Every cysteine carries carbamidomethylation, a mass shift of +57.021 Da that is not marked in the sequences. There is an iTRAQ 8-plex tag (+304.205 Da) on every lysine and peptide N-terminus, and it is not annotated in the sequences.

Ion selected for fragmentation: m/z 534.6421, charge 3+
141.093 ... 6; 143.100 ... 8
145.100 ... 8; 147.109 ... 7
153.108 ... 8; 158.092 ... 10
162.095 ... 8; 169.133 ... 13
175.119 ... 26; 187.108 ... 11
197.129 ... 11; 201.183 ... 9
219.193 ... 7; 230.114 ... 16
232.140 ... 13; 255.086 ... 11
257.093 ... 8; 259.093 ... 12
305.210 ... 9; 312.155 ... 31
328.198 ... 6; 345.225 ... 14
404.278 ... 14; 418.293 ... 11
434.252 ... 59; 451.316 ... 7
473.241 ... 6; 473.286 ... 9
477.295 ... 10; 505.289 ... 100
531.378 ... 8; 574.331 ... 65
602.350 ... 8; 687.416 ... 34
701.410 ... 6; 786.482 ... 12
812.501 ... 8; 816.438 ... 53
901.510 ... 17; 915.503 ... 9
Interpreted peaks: 175.12 [y1 +R]; 232.14 [y2 +G]; 345.23 [y3 +I]; 473.29 [y4 +Q]; 574.33 [y5 +T]; 687.42 [y6 +L]; 786.48 [y7 +V]; 901.51 [y8 +D]; 434.25 [b1 +E]; 505.29 [b2 +A]; 602.35 [b3 +P]; 701.41 [b4 +V]; 816.44 [b5 +D]; 915.50 [b6 +V]; 158.09 [y1-NH3]; 328.20 [y3-NH3]; 477.30 [a2]; 169.13 [int(PV-CO)]; 197.13 [int(PV)]; 230.11 [int(TQ)]; 312.16 [int(PVD)]; 305.21 [intact tag]
Proposed peptides:
1. EAPVDVLTQIGR | confident, 99%
Elemental formula: C63[13C]7H120N19[15N]O22
Error: -2.9 ppm
Share of listed intensity explained: 77%
Cleavages seen: 11 of 11
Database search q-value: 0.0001
Source protein: Voltage-gated monoatomic cation channel TMEM109 (TMEM109, Q9BVC6)
Organism: Homo sapiens
Neutral mass: 1600.904 Da
Order taken from the database: none

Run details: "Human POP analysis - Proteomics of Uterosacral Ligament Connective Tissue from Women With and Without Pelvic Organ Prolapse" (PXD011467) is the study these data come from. The sample analysed here came from Homo sapiens. Recorded for this sample: material: uterosacral ligament connective tissue. The digesting enzyme was trypsin. For these measurements the instrument was Q Exactive.